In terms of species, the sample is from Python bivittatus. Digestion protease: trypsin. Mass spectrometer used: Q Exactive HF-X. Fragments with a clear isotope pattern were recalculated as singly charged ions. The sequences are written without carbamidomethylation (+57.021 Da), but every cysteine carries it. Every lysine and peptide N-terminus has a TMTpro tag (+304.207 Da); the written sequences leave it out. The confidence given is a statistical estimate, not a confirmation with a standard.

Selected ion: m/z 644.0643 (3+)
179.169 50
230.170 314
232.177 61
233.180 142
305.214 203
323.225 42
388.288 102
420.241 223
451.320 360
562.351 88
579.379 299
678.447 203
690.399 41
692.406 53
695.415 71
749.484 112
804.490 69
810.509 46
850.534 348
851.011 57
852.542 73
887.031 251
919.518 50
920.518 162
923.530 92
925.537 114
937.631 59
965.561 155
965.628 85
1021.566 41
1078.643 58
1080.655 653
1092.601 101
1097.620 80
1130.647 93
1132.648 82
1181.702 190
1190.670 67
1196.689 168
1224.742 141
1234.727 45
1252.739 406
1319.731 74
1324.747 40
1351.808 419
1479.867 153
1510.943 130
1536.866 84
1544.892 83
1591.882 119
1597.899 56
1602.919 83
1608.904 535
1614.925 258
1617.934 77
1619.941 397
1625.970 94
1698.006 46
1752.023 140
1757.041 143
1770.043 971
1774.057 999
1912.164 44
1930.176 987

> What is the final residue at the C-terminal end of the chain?
Residue: lysine (K).

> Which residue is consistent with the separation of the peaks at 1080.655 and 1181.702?
The gap is 101.047, which matches threonine (T), residue mass 101.048.

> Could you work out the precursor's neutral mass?
It comes to 1929.171 Da, via (m/z − 1.00728) × 3.

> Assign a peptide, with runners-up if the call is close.
DKIDTAVQK
Reliability: 99%

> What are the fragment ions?
  305.214 cleaved tag
  420.241 b1+
  451.320 y1+
  562.351 y2-NH3+
  579.379 y2+
  678.447 y3+
  749.484 y4+
  850.534 y5+
  852.542 b2+
  937.631 a3+
  965.561 y6+
  965.628 b3+
  1078.643 y7+
  1080.655 b4+
  1181.702 b5+
  1224.742 a6+
  1234.727 b6-H2O+
  1252.739 b6+
  1351.808 b7+
  1479.867 b8+
  1510.943 y8+
  1930.176 precursor+

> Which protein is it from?
Bifunctional glutamate/proline--tRNA ligase (EPRS, A0A9F5IZ24), residues 944 to 952.

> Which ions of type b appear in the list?
b1, b2, b3, b4, b5, b6, b7 and b8.

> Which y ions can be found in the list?
y1, y2, y3, y4, y5, y6, y7 and y8.